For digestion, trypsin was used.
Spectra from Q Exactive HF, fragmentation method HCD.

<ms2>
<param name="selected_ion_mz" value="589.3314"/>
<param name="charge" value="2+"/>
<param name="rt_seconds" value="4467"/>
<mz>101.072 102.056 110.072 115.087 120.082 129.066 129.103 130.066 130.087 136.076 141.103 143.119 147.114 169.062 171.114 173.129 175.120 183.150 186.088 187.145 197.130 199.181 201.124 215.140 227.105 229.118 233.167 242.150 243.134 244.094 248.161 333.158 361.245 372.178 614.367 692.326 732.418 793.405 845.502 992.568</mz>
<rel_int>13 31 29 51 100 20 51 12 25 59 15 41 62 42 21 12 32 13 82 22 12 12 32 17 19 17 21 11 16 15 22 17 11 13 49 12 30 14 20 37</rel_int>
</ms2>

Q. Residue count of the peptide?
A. The peptide has 10 residues.

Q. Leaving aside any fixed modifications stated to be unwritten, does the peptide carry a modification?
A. No.

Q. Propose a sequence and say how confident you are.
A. GQFIEELITK
ID confidence: 99%

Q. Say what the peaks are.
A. 101.07 is imm Q | 102.06 is imm E | 120.08 is imm F | 129.10 is y1-H2O | 130.09 is y1-NH3 | 147.11 is y1 | 169.06 is b2-NH3 | 186.09 is b2 | 248.16 is y2 | 333.16 is b3 | 361.25 is y3 | 372.18 is int. IEE | 732.42 is y6 | 845.50 is y7 | 992.57 is y8

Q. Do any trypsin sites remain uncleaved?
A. There are none.